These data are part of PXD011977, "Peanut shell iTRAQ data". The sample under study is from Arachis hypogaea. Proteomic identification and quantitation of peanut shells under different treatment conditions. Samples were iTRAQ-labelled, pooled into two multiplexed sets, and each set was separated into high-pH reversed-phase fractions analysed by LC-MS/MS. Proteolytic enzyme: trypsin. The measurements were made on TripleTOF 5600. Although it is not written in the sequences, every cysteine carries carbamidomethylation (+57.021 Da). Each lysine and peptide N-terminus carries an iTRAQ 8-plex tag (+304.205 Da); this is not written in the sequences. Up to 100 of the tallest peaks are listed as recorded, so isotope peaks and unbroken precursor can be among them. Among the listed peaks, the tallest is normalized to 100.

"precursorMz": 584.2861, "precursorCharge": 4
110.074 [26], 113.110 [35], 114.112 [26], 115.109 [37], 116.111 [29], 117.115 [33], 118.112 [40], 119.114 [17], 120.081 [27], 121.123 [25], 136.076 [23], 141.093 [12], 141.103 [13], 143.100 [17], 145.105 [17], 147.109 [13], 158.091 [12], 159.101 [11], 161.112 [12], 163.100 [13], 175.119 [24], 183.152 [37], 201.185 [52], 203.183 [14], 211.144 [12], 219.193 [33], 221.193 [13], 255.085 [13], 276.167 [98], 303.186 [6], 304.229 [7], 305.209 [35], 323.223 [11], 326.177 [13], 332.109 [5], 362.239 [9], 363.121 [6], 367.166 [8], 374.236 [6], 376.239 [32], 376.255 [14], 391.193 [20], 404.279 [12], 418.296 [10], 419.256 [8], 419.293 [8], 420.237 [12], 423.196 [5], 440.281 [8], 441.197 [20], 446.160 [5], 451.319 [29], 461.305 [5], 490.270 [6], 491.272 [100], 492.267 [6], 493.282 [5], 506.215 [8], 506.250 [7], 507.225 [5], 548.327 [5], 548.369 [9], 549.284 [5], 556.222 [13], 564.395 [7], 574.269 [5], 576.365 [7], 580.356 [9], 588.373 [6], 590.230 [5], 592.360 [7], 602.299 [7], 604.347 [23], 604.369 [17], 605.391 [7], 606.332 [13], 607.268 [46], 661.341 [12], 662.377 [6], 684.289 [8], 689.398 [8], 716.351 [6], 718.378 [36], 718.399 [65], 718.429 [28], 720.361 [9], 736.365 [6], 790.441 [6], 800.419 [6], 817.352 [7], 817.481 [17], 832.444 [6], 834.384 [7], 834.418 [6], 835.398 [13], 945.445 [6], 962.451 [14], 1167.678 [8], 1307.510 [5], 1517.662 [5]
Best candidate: ADLNVPLDDN[+0.9840]QNITDDTR, about even; else ADLNVPLDDNQNITDDTR isolated at M+1, about even
The extra dalton could be deamidation or an isotope peak.
Interpreted peaks (top candidate): 113.110 -> tag reporter | 114.112 -> tag reporter | 115.109 -> tag reporter | 116.111 -> tag reporter | 117.115 -> tag reporter | 118.112 -> tag reporter | 119.114 -> tag reporter | 121.123 -> tag reporter | 158.091 -> y(1)-NH3 | 175.119 -> y(1) | 276.167 -> y(2) | 332.109 -> internal TDD | 376.255 -> b(1) | 391.193 -> y(3) | 441.197 -> internal PLDD | 491.272 -> b(2) | 506.215 -> y(4) | 556.222 -> internal PLDDN[+0.9840] | 576.365 -> a(3) | 590.230 -> y(5)-NH3 | 604.369 -> b(3) | 607.268 -> y(5) | 718.399 -> b(4) | 720.361 -> y(6) | 817.352 -> y(7)-NH3 | 817.481 -> b(5) | 834.384 -> y(7) | 945.445 -> y(8)-NH3 | 962.451 -> y(8) | 1307.510 -> y(11) | 1517.662 -> y(13)